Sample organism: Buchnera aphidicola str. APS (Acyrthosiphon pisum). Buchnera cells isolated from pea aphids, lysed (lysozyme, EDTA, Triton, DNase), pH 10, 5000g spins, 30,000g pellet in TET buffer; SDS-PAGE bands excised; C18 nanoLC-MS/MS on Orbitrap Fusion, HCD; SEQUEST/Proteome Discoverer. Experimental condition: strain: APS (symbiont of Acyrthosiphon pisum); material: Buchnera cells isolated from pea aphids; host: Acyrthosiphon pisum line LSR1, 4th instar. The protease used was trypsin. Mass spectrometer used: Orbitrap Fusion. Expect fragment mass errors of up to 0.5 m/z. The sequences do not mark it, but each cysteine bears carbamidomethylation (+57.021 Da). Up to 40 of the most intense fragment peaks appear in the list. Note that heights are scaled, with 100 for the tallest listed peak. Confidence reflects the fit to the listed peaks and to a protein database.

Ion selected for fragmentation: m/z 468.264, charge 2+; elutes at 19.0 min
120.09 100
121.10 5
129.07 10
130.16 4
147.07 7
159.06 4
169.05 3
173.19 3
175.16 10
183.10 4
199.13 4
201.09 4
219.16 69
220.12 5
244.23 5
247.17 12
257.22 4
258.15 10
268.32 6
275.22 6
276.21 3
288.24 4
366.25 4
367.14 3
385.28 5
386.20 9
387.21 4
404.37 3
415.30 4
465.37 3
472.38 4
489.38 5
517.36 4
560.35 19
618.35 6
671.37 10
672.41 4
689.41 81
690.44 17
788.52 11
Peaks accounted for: 147.07 [y(1)]; 275.22 [y(2)]; 404.37 [y(3)]; 517.36 [y(4)]; 618.35 [y(5)]; 689.41 [y(6)]; 788.52 [y(7)]; 247.17 [b(2)]; 129.07 [y(1)-H2O]; 257.22 [y(2)-H2O]; 258.15 [y(2)-NH3]; 386.20 [y(3)-H2O]; 671.37 [y(6)-H2O]; 219.16 [a(2)]; 690.44 [y(6) M+1]
Peptide call: FVATIEQK
Posterior probability: 99%
Explained intensity: 54%
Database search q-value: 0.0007
Observed mass: 934.513 Da
Residues the ladder does not order: none